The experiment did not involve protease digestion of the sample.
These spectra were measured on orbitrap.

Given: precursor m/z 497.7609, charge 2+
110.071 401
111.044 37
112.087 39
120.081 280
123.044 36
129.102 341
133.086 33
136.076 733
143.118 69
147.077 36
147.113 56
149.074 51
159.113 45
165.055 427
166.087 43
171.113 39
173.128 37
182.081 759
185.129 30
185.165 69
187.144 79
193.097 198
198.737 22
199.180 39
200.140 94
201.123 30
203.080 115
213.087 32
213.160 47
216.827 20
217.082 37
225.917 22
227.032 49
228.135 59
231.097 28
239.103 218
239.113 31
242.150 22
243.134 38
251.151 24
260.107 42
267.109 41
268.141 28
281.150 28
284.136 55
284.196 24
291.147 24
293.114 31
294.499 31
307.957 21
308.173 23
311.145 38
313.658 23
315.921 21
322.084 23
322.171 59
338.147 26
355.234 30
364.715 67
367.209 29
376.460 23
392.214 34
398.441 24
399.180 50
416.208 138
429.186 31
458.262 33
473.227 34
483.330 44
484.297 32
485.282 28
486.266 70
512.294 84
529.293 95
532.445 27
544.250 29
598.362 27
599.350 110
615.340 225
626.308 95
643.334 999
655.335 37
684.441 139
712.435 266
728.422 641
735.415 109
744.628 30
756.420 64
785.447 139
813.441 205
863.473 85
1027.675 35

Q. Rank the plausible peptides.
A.
1. MQRLNIGY (prob. 0.99)

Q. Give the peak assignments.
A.
182.081 y1 +Y
239.103 y2 +G
735.415 y6
863.473 y7 +Q
260.107 b2 +MQ
416.208 b3 +R
529.293 b4 +L
643.334 b5 +N
322.171 b5²⁺
756.420 b6 +I
813.441 b7 +G
399.180 b3-NH3
626.308 b5-NH3
313.658 b5-NH3²⁺
615.340 a5
728.422 a6
785.447 a7
512.294 QRLN internal
112.087 Imm-R-NH3
136.076 Imm-Y

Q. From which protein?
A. Dual specificity protein phosphatase 10 (DUSP10, Q9Y6W6), residues 343 to 350.

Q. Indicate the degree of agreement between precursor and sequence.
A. The m/z should be 497.7606 in theory, so the error is +0.7 ppm.

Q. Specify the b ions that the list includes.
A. b2, b3, b4, b5, b6 and b7.

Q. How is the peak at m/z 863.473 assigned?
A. The ion y7 gives the peak at m/z 863.473; it corresponds to the last 7 residues (QRLNIGY), charge 1+.